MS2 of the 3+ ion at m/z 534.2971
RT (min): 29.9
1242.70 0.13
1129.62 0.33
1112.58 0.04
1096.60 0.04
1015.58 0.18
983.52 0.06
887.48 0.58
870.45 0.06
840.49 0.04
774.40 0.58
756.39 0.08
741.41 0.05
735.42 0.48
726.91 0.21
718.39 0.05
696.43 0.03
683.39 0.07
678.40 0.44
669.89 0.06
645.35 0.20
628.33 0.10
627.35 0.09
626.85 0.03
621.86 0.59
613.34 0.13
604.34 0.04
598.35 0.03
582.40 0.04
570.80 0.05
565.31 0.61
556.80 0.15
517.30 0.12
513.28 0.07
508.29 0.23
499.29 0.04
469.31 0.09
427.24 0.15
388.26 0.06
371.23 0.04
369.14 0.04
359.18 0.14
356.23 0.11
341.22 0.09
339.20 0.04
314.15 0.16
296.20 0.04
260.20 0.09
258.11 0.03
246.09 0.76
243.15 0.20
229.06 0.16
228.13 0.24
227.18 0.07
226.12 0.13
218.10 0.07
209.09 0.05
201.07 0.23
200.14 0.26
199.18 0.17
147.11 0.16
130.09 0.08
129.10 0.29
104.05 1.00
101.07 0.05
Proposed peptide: MNIINKIEQEQLK - 99%
Mods: none | Molecular formula: C69H121N19O22S | Protein: Large ribosomal subunit protein bL19 (rplS, B2UM93) | Measured neutral mass: 1599.869 Da
Ions assigned:
* 104.05 = imm. M
* 246.09 = b2
* 565.31 = y9 2+
* 621.86 = y10 2+
* 774.40 = y6
* 887.48 = y7
* 735.42 = y12 2+
* 678.40 = y11 2+
* 1129.62 = y9
* 129.10 = y1-H2O
* 200.14 = internal NI-CO
* 228.13 = internal NI
* 508.29 = y8 2+
* 726.91 = y12-NH3 2+
* 243.15 = internal NK
* 645.35 = y5
* 1015.58 = y8
* 199.18 = internal II-CO
* 229.06 = b2-NH3
* 147.11 = y1
* 556.80 = y9-NH3 2+
* 359.18 = b3
* 1242.70 = y10
* 613.34 = y10-NH3 2+
* 517.30 = y4
* 356.23 = internal INK
* 628.33 = y5-NH3
* 469.31 = internal IINK
* 260.20 = y2
* 341.22 = internal NII
* 627.35 = y5-H2O
* 756.39 = y6-H2O
* 130.09 = y1-NH3
* 227.18 = internal II
* 218.10 = a2
* 388.26 = y3
* 669.89 = y11-NH3 2+
* 870.45 = y7-NH3
* 101.07 = imm. Q
* 499.29 = y4-H2O
* 371.23 = y3-NH3
* 258.11 = internal EQ

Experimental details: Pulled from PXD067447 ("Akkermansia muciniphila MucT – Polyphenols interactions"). Organism(s): Akkermansia muciniphila ATCC BAA-835. Sample details: strain: MucT (ATCC BAA-835); material: cells; medium: basal medium; treatment: vehicle control; time: 12 h. The protease here was trypsin. Instrument and fragmentation method: Orbitrap Exploris 480, HCD.